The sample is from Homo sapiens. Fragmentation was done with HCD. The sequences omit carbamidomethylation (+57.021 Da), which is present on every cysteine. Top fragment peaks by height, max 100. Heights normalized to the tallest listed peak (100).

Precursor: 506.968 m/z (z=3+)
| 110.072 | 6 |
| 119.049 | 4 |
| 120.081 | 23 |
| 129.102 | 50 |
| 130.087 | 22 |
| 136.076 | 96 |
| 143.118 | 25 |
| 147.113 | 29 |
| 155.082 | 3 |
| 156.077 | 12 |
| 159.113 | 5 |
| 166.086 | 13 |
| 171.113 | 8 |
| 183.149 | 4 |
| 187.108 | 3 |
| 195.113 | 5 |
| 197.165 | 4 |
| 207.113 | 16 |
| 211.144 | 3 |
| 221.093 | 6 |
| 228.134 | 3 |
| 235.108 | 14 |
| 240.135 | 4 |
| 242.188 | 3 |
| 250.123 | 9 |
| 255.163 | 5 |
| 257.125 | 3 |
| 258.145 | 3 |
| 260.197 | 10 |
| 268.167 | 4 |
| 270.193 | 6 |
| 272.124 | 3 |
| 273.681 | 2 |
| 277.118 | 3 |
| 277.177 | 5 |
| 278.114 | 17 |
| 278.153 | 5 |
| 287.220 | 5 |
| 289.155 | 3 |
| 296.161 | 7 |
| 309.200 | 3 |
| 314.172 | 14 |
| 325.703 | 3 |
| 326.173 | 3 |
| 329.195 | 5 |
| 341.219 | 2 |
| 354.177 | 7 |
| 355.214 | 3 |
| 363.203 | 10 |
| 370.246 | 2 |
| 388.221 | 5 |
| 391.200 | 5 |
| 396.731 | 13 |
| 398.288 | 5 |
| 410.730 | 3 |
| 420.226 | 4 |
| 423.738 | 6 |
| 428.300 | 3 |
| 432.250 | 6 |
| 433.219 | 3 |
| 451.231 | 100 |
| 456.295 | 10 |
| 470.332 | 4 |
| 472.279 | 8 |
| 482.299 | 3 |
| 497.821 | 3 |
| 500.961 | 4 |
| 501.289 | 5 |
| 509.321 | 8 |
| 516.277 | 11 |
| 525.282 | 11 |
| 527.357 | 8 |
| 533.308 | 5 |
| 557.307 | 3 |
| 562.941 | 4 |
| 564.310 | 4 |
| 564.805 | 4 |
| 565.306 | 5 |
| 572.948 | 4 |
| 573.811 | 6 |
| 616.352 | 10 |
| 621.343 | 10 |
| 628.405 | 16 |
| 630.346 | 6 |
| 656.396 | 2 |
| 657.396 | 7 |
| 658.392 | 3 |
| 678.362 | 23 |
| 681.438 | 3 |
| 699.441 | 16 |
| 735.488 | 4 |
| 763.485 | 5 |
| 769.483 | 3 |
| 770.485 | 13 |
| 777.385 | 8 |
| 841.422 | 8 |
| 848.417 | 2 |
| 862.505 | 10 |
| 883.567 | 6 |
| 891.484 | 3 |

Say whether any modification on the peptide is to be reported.
Negative.

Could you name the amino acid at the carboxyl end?
K, that is, lysine.

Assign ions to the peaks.
147.113: y1
260.197: y2
470.332: y4
527.357: y5
628.405: y6
699.441: y7
862.505: y8
270.193: b2
398.288: b3
329.195: b5++
410.730: b6++
891.484: b7
525.282: b9++
573.811: b10++
630.346: b11++
129.102: y1-H2O
130.087: y1-NH3
242.188: y2-H2O
341.219: y7-H2O++
616.352: y11-H2O++
516.277: b9-H2O++
564.805: b10-H2O++
621.343: b11-H2O++
500.961: precursor-H2O+++
501.289: precursor-NH3+++
268.167: int GPL
136.076: Y immonium
565.306: b10-H2O++ isotope

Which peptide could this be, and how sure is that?
RLKMQYATGPLLK, very high